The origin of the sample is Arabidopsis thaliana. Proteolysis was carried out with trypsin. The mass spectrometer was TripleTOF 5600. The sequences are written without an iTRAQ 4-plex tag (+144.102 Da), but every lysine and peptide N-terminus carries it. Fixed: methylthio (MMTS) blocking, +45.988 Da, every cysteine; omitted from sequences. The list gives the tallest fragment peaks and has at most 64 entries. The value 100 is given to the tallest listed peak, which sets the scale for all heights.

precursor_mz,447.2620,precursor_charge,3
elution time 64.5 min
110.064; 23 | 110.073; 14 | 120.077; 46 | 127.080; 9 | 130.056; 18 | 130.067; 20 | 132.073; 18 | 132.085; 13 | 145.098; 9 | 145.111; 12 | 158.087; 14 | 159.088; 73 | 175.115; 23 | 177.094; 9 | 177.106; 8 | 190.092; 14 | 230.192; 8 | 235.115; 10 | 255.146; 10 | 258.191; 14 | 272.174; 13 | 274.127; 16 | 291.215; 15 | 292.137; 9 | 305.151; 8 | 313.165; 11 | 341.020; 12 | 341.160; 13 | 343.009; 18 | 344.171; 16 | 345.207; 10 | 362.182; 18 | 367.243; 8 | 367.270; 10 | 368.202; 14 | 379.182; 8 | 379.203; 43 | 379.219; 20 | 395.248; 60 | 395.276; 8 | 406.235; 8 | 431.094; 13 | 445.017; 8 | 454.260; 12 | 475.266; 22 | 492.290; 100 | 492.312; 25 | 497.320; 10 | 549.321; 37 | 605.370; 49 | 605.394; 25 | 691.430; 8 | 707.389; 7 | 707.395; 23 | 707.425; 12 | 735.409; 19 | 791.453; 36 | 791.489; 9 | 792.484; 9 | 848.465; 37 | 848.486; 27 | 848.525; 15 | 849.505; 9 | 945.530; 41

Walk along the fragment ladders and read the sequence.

The precursor, m/z 447.2620 with charge state 3+, has neutral mass 1338.764 Da.

y series, read from the C-terminus, starting from water plus a proton (19.018):
y1 175.115: +156.097 = R
y3 379.203: +204.088 = possibly F + G
y4 492.290: +113.087 = L/I
y5 605.370: +113.080 = L/I
y6 791.453: +186.083 = W
y7 848.465: +57.012 = G
y8 945.530: +97.065 = P
From the final y ion to the whole peptide (MH+): 394.24 = possibly H + L/I, after taking off the terminal +144.10

b ladder as read from the N-terminus, with a proton (1.007) as the base:
b1 258.191: +257.184 = L/I with the terminal +144.10
b2 395.248: +137.057 = H
b3 492.312: +97.064 = P
b4 549.321: +57.009 = G
b5 735.409: +186.088 = W
b6 848.486: +113.077 = L/I

Reading, N- to C-terminus: LHPGWLL[204.088]R (unresolved stretches are given as masses). Mass does not tell L from I, so L stands for either.

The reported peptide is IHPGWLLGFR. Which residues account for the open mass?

- GF: calculated 204.090, observed 204.088
Its calculated mass is 1338.768 Da, and the precursor gives 1338.764.

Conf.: very high, 99%
Annotation: 175.115: y1; 379.203: y3; 492.290: y4; 605.370: y5; 791.453: y6; 848.465: y7; 945.530: y8; 258.191: b1; 395.248: b2; 492.312: b3; 549.321: b4; 735.409: b5; 368.202: b5++; 848.486: b6; 362.182: y3-NH3; 475.266: y4-NH3; 230.192: a1; 235.115: int. HP; 292.137: int. HPG; 341.160: int. PGW; 110.073: Imm-H; 159.088: Imm-W